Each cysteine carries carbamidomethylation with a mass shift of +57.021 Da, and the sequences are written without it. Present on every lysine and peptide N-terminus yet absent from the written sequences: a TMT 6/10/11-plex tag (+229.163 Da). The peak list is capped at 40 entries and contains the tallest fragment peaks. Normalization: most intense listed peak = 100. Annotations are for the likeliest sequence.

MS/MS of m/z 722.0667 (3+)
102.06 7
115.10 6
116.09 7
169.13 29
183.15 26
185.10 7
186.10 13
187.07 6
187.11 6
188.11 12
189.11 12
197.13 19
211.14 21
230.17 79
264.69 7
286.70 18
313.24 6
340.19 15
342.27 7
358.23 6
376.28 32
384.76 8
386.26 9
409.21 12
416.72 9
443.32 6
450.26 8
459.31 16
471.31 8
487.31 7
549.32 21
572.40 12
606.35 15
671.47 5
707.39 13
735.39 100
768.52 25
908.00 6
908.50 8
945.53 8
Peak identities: 450.26 (b2); 549.32 (b3); 606.35 (b4); 735.39 (b5); 945.53 (b7); 707.39 (a5); 340.19 (int(EPL)); 102.06 (imm E); 230.17 (cleaved tag)
Rank 1: YGVGEPLESESLIAKN
Confidence: 0.65
Other possibilities: n/a

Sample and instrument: The sample originates from Mus musculus. Peptides were produced with trypsin as the protease. Spectra were recorded on Q Exactive using HCD fragmentation.